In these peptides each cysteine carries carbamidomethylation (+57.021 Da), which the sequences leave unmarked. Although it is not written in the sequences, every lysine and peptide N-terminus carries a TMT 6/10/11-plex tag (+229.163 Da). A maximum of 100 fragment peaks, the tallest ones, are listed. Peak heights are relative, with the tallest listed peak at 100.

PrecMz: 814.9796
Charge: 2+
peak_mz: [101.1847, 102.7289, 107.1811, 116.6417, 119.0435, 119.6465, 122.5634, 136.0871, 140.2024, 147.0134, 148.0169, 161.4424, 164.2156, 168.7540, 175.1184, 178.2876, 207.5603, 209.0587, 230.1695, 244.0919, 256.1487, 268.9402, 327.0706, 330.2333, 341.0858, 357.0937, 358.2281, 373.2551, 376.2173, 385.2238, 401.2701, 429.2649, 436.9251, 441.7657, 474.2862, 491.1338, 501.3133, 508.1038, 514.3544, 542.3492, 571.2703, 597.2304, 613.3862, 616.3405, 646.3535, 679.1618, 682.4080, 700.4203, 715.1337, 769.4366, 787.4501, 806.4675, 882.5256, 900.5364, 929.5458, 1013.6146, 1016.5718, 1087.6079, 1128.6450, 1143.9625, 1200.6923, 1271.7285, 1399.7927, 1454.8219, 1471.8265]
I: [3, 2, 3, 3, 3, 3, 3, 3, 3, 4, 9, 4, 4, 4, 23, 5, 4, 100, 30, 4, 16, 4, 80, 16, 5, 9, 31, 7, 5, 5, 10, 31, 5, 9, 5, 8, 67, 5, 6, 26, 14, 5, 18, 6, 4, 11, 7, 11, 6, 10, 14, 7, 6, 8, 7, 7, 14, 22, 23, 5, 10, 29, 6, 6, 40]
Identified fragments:
y1: 175.12
cleaved tag: 230.17
internal DQ: 244.09
a1: 330.23
b1: 358.23
y3: 373.26
a2: 401.27
b2: 429.26
y4: 501.31
a3: 514.35
b3: 542.35
b4: 613.39
y5: 616.34
b5-H2O: 682.41
b5: 700.42
b6-H2O: 769.44
b6: 787.45
p-NH3 2+: 806.47
b7-H2O: 882.53
b7: 900.54
y8: 929.55
b8: 1013.61
y9: 1016.57
y10: 1087.61
b9: 1128.65
y11: 1200.69
y12: 1271.73
Ranked matches: {"QALASSILDQVVR": "99%"}
Chemical formula: C68[13C]4H126N19[15N]O22
Precursor error: -0.8 ppm
Protein match: Large ribosomal subunit protein mL65 (Mrps30, Q9D0G0)
Residues: 164-176
Taxon: Mus musculus
Precursor neutral mass: 1627.945 Da
Order not shown by the fragments: none

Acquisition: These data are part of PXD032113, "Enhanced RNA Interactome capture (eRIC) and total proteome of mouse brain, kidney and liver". Organism: Mus musculus. Sample conditions: strain: C57BL/6J; genotype: wild type. Protein digestion was performed with trypsin. Tandem mass spectra were obtained on Orbitrap Fusion Lumos.